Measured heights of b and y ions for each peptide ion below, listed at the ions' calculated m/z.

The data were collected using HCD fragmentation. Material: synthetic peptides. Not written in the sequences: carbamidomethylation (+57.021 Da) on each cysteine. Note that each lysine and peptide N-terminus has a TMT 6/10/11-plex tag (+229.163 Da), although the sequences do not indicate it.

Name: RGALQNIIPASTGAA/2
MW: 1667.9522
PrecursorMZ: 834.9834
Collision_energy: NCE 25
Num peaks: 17
161.092 30 y2
218.114 30 y3
319.161 30 y4
406.193 50 y5
491.803 100 b7++
548.345 430 b8++
574.283 999 y7
596.872 50 b9++
632.390 160 b10++
675.906 210 b11++
687.367 110 y8
726.430 200 b12++
754.941 340 b13++
790.460 869 b14++
982.600 130 b7
1095.684 929 b8
1263.773 40 b10

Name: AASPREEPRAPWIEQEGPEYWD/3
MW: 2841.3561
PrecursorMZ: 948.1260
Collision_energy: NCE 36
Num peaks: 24
301.207 313 b1
320.124 445 y2
356.719 181 b5++
372.244 193 b2
421.240 217 b6++
459.276 325 b3
483.187 72 y3
485.761 999 b7++
612.338 229 b9++
647.857 72 b10++
696.383 48 b11++
709.283 72 y5
766.304 36 y6
789.423 301 b12++
841.473 108 b6
845.965 144 b13++
910.486 457 b14++
970.516 385 b7
974.516 193 b15++
1039.037 397 b16++
1067.568 385 b8
1180.595 891 b19++
1262.127 156 b20++
1872.855 60 y15

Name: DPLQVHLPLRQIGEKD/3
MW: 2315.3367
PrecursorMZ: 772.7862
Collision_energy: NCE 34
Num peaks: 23
345.197 999 b1
442.250 54 b2
460.264 216 b6++
491.303 108 y2
516.806 108 b7++
555.334 108 b3
642.877 216 y9++
677.367 162 y4
683.393 324 b4
699.419 108 y10++
699.925 81 b10++
763.954 27 b11++
767.949 162 y11++
782.461 351 b5
790.451 81 y5
817.483 108 y12++
881.512 81 y13++
913.528 54 b14++
918.509 54 y6
919.520 189 b6
986.581 891 y15++
1032.604 81 b7
1284.747 81 y9

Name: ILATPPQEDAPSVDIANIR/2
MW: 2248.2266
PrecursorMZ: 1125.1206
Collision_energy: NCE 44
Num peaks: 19
175.119 240 y1
288.203 70 y2
343.254 999 b1
402.246 40 y3
456.338 849 b2
473.283 90 y4
527.375 529 b3
586.367 589 y5
628.423 160 b4
701.394 50 y6
800.462 20 y7
887.495 20 y8
984.547 140 y9
1055.584 280 y10
1170.611 30 y11
1299.654 20 y12
1427.713 10 y13
1524.765 20 y14
1621.818 20 y15